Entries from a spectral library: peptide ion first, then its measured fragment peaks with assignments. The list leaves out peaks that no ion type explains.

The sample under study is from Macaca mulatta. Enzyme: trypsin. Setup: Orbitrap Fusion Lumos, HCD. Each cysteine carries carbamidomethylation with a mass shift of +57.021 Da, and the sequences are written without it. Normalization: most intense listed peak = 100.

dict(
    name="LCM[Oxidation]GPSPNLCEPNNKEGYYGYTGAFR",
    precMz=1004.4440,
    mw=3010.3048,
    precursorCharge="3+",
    data=[(175.119, 14, "y1"), (205.064, 9, "internal-M[Oxidation]G"), (212.103, 25, "internal-PN"), (246.127, 18, "a2"), (274.122, 81, "b2"), (308.074, 15, "internal-CM[Oxidation]"), (325.187, 13, "internal-PNL"), (365.096, 16, "internal-CM[Oxidation]G"), (421.159, 15, "b3"), (450.248, 16, "y4"), (454.241, 11, "internal-PNNK"), (478.178, 10, "b4"), (551.295, 24, "y5"), (614.262, 19, "internal-PNLCE"), (644.254, 8, "b6-H2O"), (706.336, 10, "y12++"), (714.355, 13, "y6"), (771.378, 57, "y7"), (860.398, 11, "y15-NH3++"), (868.906, 59, "y15++"), (873.362, 14, "b8"), (924.422, 11, "y16-H2O++"), (933.426, 12, "y16++"), (934.442, 67, "y8"), (1013.444, 20, "y17++"), (1069.986, 14, "y18++"), (1097.507, 25, "y9"), (1127.002, 10, "y19++"), (1154.527, 96, "y10"), (1167.018, 19, "y20-NH3++"), (1175.532, 100, "y20++"), (1219.046, 14, "y21++"), (1265.555, 8, "y11-H2O"), (1267.573, 54, "y22++"), (1283.570, 77, "y11"), (1287.576, 19, "y23-NH3++"), (1296.083, 76, "y23++"), (1337.605, 21, "y24-CH4SO++"), (1369.600, 20, "y24++"), (1411.661, 21, "y12"), (1525.712, 11, "y13"), (1639.751, 8, "y14"), (1736.801, 71, "y15"), (1865.844, 12, "y16")]
)
How sure: 0.99